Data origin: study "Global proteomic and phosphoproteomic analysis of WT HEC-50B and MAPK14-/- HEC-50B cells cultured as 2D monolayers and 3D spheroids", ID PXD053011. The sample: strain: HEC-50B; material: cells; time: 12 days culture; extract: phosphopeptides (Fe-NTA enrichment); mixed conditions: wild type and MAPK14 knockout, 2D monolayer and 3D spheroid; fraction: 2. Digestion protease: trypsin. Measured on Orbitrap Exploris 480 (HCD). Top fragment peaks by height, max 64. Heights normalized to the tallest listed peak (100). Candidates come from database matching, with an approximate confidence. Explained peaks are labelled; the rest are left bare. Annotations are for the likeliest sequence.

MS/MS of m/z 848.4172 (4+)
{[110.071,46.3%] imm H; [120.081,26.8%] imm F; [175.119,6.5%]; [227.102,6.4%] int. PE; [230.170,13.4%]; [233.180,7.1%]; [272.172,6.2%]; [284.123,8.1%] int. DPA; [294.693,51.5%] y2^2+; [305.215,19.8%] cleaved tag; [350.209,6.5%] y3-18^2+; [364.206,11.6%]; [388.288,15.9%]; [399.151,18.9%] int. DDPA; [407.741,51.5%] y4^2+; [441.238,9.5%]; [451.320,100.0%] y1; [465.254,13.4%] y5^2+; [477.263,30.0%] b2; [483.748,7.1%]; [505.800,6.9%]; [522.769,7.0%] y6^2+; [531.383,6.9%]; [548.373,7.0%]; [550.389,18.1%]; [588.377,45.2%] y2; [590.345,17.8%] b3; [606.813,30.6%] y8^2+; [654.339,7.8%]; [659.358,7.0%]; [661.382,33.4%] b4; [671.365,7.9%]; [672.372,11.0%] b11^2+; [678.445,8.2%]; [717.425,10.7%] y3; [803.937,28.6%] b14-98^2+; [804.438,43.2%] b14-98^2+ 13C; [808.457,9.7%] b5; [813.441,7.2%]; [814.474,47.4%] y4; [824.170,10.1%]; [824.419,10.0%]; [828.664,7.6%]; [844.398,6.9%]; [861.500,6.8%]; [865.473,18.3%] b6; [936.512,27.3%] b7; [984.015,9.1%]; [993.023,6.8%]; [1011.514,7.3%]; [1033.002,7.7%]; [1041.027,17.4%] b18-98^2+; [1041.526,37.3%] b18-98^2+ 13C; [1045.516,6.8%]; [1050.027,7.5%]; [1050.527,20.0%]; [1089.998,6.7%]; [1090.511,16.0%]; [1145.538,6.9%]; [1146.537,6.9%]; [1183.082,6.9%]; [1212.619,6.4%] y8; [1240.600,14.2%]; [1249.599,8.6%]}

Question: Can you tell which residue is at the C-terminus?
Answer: That is lysine (K).

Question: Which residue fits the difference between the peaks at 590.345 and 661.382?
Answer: The peaks are 71.037 apart, matching alanine (A) with residue mass 71.037.

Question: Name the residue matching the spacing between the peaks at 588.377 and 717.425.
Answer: Between the peaks lies a gap of 129.048, matching glutamate (E), for which the residue mass is 129.043.

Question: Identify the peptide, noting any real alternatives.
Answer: [TMTpro]-GDLAFGAPGPRPPS[Phospho]PFDDPADDPEHK[TMTpro] - 0.99

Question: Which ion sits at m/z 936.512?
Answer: Identity of m/z 936.512: b7 - the first 7 residues (GDLAFGA), charge 1+.

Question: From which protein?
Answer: Mediator of RNA polymerase II transcription subunit 12 (MED12, Q93074), residues 622 to 647.

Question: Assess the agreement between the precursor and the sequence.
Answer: Since the calculated m/z is 848.4126, the error works out to +5.4 ppm.

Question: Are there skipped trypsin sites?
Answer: Zero.